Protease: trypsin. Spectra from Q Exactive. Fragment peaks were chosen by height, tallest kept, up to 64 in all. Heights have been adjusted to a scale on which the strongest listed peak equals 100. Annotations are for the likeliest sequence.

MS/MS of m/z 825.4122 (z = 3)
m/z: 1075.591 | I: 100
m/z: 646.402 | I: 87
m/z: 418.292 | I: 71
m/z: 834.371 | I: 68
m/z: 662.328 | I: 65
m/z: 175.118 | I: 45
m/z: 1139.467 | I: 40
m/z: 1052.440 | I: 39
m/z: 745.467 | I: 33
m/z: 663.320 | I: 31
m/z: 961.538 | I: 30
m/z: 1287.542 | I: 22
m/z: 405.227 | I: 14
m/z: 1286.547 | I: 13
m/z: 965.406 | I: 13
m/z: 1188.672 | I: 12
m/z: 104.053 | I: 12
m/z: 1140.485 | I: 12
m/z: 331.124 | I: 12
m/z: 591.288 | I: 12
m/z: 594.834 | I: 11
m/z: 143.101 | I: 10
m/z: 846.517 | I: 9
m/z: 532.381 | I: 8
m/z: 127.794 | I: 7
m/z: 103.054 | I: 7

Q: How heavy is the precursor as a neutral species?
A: Multiplying (m/z − 1.00728) by 3 gives a neutral mass of 2473.215 Da.

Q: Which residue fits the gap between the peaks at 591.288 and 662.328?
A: Observed difference: 71.040. Matching residue: alanine (A). Residue mass: 71.037.

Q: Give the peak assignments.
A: 104.053 -> imm. M, 175.118 -> y1, 405.227 -> y3, 418.292 -> b1, 591.288 -> y5, 662.328 -> y6, 834.371 -> y8, 965.406 -> y9, 1052.440 -> y10, 1139.467 -> y11, 1286.547 -> y12

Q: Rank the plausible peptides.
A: (itraq8)-ILTVTENIFSSMGDAGEMVR 0.90

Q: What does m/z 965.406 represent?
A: m/z 965.406 is labelled y9, which refers to the last 9 residues (MGDAGEMVR), charge 1+.

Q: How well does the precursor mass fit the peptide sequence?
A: The m/z calculates to 825.4239, so the error is -14.2 ppm.

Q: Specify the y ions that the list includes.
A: y1, y3, y5, y6, y8, y9, y10, y11 and y12.

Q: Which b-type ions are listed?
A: b1.